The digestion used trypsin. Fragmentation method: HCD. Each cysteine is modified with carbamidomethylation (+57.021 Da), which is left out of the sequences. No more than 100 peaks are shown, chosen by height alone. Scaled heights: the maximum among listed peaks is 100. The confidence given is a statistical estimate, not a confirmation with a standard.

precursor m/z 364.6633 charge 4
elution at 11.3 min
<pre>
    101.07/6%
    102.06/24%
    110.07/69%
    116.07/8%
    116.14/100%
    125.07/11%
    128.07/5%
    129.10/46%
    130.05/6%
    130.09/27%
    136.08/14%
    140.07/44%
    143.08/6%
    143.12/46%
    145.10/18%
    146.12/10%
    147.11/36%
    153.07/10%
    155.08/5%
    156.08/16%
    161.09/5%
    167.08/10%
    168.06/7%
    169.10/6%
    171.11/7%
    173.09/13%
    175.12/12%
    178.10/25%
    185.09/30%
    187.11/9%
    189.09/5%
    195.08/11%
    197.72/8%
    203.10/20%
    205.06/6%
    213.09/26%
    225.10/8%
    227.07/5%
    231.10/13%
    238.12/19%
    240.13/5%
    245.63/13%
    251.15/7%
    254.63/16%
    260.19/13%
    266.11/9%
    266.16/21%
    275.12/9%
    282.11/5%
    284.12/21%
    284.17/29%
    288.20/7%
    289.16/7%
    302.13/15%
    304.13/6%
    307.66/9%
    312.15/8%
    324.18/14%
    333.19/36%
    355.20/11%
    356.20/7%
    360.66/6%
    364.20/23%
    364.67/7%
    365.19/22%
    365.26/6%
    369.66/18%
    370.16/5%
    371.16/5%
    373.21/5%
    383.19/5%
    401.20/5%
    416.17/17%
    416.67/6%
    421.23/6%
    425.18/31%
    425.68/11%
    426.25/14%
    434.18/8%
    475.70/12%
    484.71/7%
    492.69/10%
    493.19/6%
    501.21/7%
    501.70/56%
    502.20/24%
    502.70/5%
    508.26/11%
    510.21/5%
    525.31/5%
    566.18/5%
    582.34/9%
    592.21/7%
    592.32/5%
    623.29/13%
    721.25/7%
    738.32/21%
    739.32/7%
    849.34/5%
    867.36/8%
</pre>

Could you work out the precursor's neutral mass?
1454.624 Da, calculated as (m/z − 1.00728) × 4.

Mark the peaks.
147.11 y1 +K; 284.17 y2 +H; 421.23 y3 +H; 508.26 y4 +S; 254.63 y4++; 623.29 y5 +D; 312.15 y5++; 738.32 y6 +D; 369.66 y6++; 867.36 y7 +E; 434.18 y7++; 484.71 y8++ +T; 231.10 b2 +ET; 302.13 b3 +A; 401.20 b4 +V; 129.10 y1-H2O; 130.09 y1-NH3; 266.16 y2-H2O; 245.63 y4-H2O++; 360.66 y6-H2O++; 849.34 y7-H2O; 425.18 y7-H2O++; 475.70 y8-H2O++; 213.09 b2-H2O; 284.12 b3-H2O; 383.19 b4-H2O; 102.06 a1; 203.10 a2; 373.21 a4; 110.07 imm(H); 370.16 y6++ isotope; 425.68 y7-H2O++ isotope; 739.32 y6 isotope

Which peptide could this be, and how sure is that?
ETAVSTEDDSHHK
Posterior probability: 0.99